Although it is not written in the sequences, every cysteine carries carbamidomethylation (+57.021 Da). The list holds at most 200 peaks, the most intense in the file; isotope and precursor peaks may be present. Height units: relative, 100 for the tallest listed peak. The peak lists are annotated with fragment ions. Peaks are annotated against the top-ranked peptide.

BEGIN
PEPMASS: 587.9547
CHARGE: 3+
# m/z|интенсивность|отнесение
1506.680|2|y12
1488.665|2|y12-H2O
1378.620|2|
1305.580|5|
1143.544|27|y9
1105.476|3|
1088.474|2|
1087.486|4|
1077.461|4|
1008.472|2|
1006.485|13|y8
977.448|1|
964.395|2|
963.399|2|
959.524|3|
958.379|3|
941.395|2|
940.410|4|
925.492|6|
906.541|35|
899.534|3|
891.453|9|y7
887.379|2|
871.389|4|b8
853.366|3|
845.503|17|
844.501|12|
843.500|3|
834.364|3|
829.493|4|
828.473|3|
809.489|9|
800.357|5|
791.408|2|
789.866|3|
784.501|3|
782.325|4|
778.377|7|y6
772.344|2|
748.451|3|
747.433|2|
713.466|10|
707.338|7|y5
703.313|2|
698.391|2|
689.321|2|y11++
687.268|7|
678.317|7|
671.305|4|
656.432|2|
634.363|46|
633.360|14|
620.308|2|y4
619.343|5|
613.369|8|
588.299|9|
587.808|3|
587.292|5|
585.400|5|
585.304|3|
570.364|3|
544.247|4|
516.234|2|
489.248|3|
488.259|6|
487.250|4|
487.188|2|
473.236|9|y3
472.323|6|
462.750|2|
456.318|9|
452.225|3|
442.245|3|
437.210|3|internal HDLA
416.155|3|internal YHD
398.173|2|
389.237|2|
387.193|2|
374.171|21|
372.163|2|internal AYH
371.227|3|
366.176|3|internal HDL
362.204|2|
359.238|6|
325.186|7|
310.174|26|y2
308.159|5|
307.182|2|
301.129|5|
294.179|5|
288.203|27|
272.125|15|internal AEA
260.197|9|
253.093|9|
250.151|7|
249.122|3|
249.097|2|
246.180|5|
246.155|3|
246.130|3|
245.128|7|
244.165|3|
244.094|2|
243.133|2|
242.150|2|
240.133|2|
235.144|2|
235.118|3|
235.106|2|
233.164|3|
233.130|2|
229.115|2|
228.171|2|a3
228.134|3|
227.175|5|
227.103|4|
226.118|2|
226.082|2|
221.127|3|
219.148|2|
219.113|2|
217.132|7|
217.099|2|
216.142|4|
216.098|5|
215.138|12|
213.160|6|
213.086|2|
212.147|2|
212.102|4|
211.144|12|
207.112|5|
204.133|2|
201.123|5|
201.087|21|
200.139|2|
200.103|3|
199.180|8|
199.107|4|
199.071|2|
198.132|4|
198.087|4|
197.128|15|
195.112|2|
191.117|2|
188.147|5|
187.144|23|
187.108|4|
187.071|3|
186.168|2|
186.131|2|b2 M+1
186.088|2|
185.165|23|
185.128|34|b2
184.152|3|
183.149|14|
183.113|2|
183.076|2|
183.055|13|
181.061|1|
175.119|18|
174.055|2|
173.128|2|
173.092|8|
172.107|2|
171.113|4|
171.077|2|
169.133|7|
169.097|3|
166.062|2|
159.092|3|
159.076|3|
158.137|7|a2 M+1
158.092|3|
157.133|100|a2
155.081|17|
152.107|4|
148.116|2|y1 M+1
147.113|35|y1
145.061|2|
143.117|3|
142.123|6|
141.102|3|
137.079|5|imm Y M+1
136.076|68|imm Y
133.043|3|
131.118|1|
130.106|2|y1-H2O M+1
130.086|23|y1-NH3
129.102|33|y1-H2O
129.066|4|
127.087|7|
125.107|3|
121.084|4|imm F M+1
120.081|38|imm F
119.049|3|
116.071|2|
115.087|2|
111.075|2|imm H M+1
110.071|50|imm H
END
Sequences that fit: {"ALAEAYHDLASFYYK": "firm"}
Intensity explained: 38%
Backbone bonds with an ion: 12 of 14
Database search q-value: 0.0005
Taxon: Spodoptera frugiperda
Observed mass: 1760.842 Da
Residues whose order the peaks leave open: A1-L2, A5-Y6

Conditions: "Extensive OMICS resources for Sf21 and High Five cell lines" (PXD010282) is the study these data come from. Organisms in this study: Spodoptera frugiperda and Trichoplusia ni. Digestion enzyme: trypsin. Fragment peaks have been charge-reduced to 1+ wherever their charge could be determined.